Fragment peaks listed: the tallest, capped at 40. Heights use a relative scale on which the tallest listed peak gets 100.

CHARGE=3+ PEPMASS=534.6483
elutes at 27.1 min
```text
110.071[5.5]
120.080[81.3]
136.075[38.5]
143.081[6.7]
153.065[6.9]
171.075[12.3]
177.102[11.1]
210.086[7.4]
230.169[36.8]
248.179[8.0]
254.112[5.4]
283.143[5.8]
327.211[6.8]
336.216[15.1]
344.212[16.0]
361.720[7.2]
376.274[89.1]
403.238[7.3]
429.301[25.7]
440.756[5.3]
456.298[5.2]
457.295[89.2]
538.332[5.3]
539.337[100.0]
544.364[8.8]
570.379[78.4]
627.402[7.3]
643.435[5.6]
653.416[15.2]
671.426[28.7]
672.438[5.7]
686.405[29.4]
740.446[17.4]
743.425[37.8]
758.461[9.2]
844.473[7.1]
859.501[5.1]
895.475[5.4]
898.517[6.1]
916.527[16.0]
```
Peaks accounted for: 376.274 is y1 +K[TMT6plex]; 539.337 is y2 +Y; 686.405 is y3 +F; 743.425 is y4 +G; 844.473 is y5 +T; 344.212 is b2 +[TMT6plex]-GG; 457.295 is b3 +I; 570.379 is b4 +L; 671.426 is b5 +T; 758.461 is b6 +S; 859.501 is b7 +T; 916.527 is b8 +G; 653.416 is b5-H2O; 740.446 is b6-H2O; 898.517 is b8-H2O; 429.301 is a3; 643.435 is a5; 120.080 is immonium F; 136.075 is immonium Y; 230.169 is intact tag
Assignment: [TMT6plex]-GGILTSTGFYK[TMT6plex] - 0.99
Modifications: a TMT 6/10/11-plex tag on the N-terminus and a TMT 6/10/11-plex tag on K11
Error: +0.0 ppm
Share of listed intensity explained: 83%
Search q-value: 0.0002
Protein match: AT-rich interaction domain 2 (ARID2, A0A8V0YTV6)
Protein's organism: Gallus gallus
Precursor neutral mass: 1600.923 Da

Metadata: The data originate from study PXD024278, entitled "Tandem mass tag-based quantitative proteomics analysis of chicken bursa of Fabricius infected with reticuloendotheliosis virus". This sample is of Gallus gallus origin. Sample details: strain: specific-pathogen-free chicken; material: bursa of Fabricius; fraction: 5. Proteolysis: trypsin. Instrument = Q Exactive Plus; fragmentation = HCD.